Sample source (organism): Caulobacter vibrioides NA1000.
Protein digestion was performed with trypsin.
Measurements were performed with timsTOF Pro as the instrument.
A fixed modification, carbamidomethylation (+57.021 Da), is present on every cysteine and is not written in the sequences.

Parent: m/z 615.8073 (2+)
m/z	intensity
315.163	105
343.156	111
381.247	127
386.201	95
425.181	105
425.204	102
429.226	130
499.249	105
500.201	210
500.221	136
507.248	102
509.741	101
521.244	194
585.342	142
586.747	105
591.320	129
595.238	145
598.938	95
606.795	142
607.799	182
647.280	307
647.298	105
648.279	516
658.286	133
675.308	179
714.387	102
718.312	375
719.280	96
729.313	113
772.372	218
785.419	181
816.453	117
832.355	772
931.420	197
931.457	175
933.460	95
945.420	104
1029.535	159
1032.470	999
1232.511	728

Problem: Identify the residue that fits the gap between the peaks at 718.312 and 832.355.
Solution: That is a gap of 114.043, so it matches asparagine (N) (residue mass 114.043).

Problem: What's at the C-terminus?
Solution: Glutamate [E].

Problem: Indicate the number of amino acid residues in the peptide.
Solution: Its length is 12 residues.

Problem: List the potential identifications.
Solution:
- VVTVNAFGSHAE (0.99)

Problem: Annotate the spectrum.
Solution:
* 647.28 = y6+
* 718.31 = y7+
* 832.36 = y8+
* 931.42 = y9+
* 1032.47 = y10+
* 425.18 = y4-H2O+
* 381.25 = b4-H2O+
* 606.80 = parent-H2O++
* 315.16 = int. TVN
* 386.20 = int. TVNA

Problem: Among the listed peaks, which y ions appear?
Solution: y6, y7, y8, y9 and y10.

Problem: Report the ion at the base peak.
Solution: The ion at m/z 1032.470 is y10+, corresponding to the last 10 residues (TVNAFGSHAE), charge 1+.

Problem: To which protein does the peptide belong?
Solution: Quinone oxidoreductase (CCNA_01640, A0A0H3C737), residues 83 to 94.

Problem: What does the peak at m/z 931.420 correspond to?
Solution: m/z 931.420 is identified as y9+, representing the last 9 residues (VNAFGSHAE), charge 1+.